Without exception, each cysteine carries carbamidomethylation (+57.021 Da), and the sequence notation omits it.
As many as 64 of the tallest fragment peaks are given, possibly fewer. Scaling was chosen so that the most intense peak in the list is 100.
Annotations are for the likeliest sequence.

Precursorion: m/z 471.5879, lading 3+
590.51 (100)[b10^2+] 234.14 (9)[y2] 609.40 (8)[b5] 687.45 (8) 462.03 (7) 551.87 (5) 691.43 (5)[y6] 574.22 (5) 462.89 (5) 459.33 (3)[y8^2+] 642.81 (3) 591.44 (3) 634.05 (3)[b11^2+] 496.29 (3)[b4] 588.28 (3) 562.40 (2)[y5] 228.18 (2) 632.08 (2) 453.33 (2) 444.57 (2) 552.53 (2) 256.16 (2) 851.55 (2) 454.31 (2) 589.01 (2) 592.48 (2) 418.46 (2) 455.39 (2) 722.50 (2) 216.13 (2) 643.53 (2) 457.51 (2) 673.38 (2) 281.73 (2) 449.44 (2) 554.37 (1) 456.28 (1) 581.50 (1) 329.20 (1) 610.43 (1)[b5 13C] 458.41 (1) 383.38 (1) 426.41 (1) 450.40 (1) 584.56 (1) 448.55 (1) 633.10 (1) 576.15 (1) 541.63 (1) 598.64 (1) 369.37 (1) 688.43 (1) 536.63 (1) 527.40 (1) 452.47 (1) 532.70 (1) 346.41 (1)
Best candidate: (-17.03)-QRDLLIEGRDSK (0.99)
Formula: C59H101N19O21; Precursor error: -0.1 ppm; Share of listed intensity explained: 57%; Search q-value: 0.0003; From protein: Glutamate synthase [NADPH] small chain (gltB, O34399); Precursor neutral mass: 1411.742 Da; Residues whose order the peaks leave open: Q1-L4, G8-D10

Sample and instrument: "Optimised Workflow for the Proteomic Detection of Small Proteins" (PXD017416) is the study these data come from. Species sampled: Bacillus subtilis subsp. subtilis str. 168. The sample: strain: 168 trp+; material: cells (intracellular proteins); extract: Lys-C digest; method: LTQ Orbitrap Elite, CID. The fragments were produced by CID. Fragment masses are of low resolution, good to about 0.5 m/z.